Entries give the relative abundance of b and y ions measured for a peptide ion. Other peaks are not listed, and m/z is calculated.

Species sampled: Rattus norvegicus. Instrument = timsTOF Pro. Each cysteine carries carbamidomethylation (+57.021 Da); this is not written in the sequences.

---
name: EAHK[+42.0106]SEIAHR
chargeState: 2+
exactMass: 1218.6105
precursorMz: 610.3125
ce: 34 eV
m_z: [312.178, 338.146, 383.215, 496.299, 508.251, 595.283, 625.342, 712.374, 724.326, 837.410, 882.479, 908.447, 1019.538, 1045.506, 1090.575]
abundance: [24, 23, 14, 18, 45, 16, 40, 100, 15, 12, 45, 12, 12, 11, 6]
assignment: ["y_2", "b_3", "y_3", "y_4", "b_4", "b_5", "y_5", "y_6", "b_6", "b_7", "y_7", "b_8", "y_8", "b_9", "y_9"]

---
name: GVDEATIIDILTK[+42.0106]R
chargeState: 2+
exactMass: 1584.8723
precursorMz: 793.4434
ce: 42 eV
m_z: [272.124, 345.224, 401.167, 446.272, 472.204, 559.356, 573.251, 672.440, 686.336, 787.467, 799.420, 900.551, 1013.635, 1027.531, 1114.683, 1185.720, 1429.790]
abundance: [32, 37, 20, 35, 25, 6, 31, 27, 41, 55, 32, 100, 36, 53, 13, 5, 32]
assignment: ["b_3", "y_2", "b_4", "y_3", "b_5", "y_4", "b_6", "y_5", "b_7", "y_6", "b_8", "y_7", "y_8", "b_10", "y_9", "y_10", "y_12"]

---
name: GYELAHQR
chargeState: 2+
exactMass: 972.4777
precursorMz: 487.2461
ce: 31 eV
m_z: [221.092, 303.178, 440.236, 463.219, 511.274, 624.358, 753.400]
abundance: [37, 25, 34, 23, 100, 36, 16]
assignment: ["b_2", "y_2", "y_3", "b_4", "y_4", "y_5", "y_6"]